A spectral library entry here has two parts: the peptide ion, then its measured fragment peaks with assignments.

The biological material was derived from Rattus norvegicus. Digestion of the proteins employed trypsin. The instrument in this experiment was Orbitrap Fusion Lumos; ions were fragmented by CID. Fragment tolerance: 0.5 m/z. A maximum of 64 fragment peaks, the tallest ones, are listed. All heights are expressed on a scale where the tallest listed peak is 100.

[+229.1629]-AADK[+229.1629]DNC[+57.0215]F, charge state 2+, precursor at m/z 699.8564
230.22	7
273.27	3 "a1"
301.26	6 "b1"
372.28	4 "b2"
389.31	1
390.20	1
422.69	6
431.55	7
444.30	1
473.30	2
480.25	100 "b5++"
480.98	5
487.24	49 "b3"
488.50	2
523.19	2
528.84	2
537.41	11 "b6++"
571.86	3
603.32	12
608.68	2
617.43	22 "b7++"
620.86	2
621.86	3
622.79	1
626.36	30
627.07	2
645.54	2
654.31	6
659.27	1
667.71	2
677.18	10
682.13	2
690.79	9 "precursor-H2O++"
691.40	23
801.43	3
802.37	2
803.41	3
895.39	1
911.49	1
912.47	51 "y5"
913.41	6 "y5 13C"
959.66	5 "b5"
1027.48	7 "y6"
1073.59	3 "b6"
1098.56	12 "y7"
1099.59	2 "y7 13C"
1169.59	10
1223.60	4
1224.62	3
1226.49	1
1240.62	19
1241.63	14
1242.59	19
1243.57	4
1244.64	4
Confidence: near certain

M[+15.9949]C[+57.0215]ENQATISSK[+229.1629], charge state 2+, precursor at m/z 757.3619
308.13	5 "b2"
376.28	12 "y1"
437.06	6 "b3"
463.24	22 "y2"
514.30	2
532.29	2 "y3-H2O"
549.32	3
550.35	100 "y3"
551.22	7
568.45	2
662.21	5 "b5-NH3"
663.44	32 "y4"
669.32	2
679.23	17 "b5"
680.17	1 "b5 13C"
684.06	2
686.29	3
693.44	2
703.88	2
708.09	3
716.46	7
720.30	2
722.21	4
724.40	2
725.42	14
730.45	2
732.24	3 "b6-H2O"
733.20	11 "b6-NH3"
734.11	2 "b6-NH3 13C"
735.22	2
736.24	2
739.50	16
740.45	3
748.28	15 "precursor-H2O++"
748.89	18
750.19	4 "b6"
764.50	27 "y5"
816.20	3
817.51	4 "y6-H2O"
833.30	6 "b7-H2O"
834.30	6
835.51	32 "y6"
851.31	9 "b7"
854.27	2
882.38	2
883.28	1
900.36	3
928.35	2
929.37	11
945.58	2 "y7-H2O"
946.39	22 "b8-H2O"
947.37	17
963.56	10 "y7"
964.42	27 "b8"
1015.43	2
1033.42	5 "b9-H2O"
1034.40	2
1051.42	6 "b9"
1077.65	18 "y8"
1102.47	2
1120.42	3 "b10-H2O"
1121.41	2
1138.46	4 "b10"
1206.65	8 "y9"
Confidence: near certain